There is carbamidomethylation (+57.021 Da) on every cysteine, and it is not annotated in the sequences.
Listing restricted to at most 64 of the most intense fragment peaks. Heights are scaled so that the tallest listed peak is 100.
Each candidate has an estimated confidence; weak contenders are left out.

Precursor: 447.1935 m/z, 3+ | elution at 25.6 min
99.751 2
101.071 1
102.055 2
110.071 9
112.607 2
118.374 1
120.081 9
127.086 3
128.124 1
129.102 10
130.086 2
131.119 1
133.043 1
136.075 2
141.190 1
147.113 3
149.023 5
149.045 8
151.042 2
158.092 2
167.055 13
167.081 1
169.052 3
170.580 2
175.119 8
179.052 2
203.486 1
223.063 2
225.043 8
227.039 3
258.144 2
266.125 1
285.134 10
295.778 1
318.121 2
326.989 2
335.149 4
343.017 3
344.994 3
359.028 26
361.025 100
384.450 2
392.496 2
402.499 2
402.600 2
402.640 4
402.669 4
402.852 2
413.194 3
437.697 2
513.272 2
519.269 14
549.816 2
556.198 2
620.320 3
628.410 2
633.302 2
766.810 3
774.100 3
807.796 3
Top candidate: FHQCM(ox)TALCR (prob. 99%)
Modifications: oxidation on M5 | Elemental formula: C54H86N18O16S3 | Theoretical neutral mass: 1338.5631 Da | Precursor mass error: -3.3 ppm | Bonds covered: 6 of 9 | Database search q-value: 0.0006 | Organism: Schistosoma mansoni
Ions assigned: imm Q 101.071, imm H 110.071, imm F 120.081, imm C(cam) 133.043, y1-17 158.092, y1 175.119, b2 285.134, y2-17 318.121, y2 335.149, b6-17(2+) 402.640, b3 413.194, y4 519.269, b4-17 556.198, y5 620.320

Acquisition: Origin (species): Schistosoma mansoni. Sample conditions: material: esophageal fragment of adult worm; time: adult, 45 days after mouse infection. Protease for the digest: trypsin. Measurements were performed with Q Exactive HF as the instrument.